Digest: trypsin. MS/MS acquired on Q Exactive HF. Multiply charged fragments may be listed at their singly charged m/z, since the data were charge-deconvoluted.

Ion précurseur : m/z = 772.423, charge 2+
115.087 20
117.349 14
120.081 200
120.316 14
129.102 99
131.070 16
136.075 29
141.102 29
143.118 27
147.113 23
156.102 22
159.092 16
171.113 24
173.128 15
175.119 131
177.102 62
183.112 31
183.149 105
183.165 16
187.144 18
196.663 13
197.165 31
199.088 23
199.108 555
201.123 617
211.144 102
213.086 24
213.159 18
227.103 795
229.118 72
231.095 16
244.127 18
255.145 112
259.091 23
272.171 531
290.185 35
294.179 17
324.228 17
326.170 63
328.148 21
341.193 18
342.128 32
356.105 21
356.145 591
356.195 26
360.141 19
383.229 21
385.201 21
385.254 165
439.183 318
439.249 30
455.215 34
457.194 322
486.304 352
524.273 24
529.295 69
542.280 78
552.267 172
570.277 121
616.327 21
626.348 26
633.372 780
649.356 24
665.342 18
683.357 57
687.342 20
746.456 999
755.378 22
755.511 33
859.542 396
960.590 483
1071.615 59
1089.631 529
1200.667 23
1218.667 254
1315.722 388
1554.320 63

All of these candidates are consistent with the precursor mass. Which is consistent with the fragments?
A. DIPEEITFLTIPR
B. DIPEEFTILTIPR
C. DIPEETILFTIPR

DIPEETILFTIPR, choice C. How many b and y ions does each candidate match? 12 for A, 11 for B and 14 for C.

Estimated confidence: near certain
Ions assigned:
175.119,y1+
272.171,y2+
385.254,y3+
486.304,y4+
633.372,y5+
746.456,y6+
859.542,y7+
960.590,y8+
1089.631,y9+
1218.667,y10+
1315.722,y11+
229.118,b2+
326.170,b3+
455.215,b4+
255.145,y2-NH3+
1071.615,y9-H2O+
1200.667,y10-H2O+
649.356,y11-H2O++
201.123,a2+
183.149,internal-IP-CO
199.108,internal-PE-CO
211.144,internal-IP
227.103,internal-PE
259.091,internal-EE
342.128,internal-EET-H2O
356.145,internal-PEE
360.141,internal-EET
457.194,internal-PEET
570.277,internal-PEETI
683.357,internal-PEETIL
120.081,imm(F)